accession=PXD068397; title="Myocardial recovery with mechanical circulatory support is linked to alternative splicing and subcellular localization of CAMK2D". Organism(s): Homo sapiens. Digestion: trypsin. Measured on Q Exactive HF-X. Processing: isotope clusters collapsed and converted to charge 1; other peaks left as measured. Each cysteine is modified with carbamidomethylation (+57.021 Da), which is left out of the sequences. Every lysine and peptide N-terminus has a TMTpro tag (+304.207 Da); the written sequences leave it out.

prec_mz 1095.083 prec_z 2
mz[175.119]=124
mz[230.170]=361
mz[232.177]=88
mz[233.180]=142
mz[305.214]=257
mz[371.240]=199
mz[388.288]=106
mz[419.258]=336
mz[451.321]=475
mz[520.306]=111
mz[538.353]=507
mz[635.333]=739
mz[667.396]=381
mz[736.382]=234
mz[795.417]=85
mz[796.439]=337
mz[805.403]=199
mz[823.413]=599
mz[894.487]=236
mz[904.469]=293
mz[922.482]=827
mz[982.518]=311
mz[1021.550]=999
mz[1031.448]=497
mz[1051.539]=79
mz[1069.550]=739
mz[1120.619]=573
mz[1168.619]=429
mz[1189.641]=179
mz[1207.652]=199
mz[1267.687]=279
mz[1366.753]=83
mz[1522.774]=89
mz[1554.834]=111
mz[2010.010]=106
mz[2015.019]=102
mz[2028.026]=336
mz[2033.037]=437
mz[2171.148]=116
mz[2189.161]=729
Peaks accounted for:
  1021.550 b(7)
  922.482 b(6)
  635.333 b(3)
  1069.550 y(6)
  2189.161 p
  823.413 b(5)
  1120.619 b(8)
  538.353 y(2)
  451.321 y(1)
  1168.619 y(7)
  667.396 y(3)
  796.439 y(4)
  419.258 b(1)
  982.518 y(5)
  904.469 b(6)-18
  1267.687 y(8)
  305.214 cleaved tag
  894.487 a(6)
  736.382 b(4)
  805.403 b(5)-18
  1207.652 b(9)
  1189.641 b(9)-18
  1554.834 y(11)
  520.306 b(2)
  1522.774 b(11)
  795.417 a(5)
  1366.753 y(9)
  1051.539 y(6)-18
Peptide call: NTDTSVVVSWEESK
Estimated confidence: very strong, 99%
Mods: only the fixed ones | Molecular formula: C83[13C]14H155N19[15N]4O33 | Monoisotopic mass: 2188.1509 Da | Source protein: Myomesin-1 (MYOM1, P52179) | Protein positions: 750-763 | Species: Homo sapiens | Neutral mass: 2188.151 Da | Residues whose order the peaks leave open: none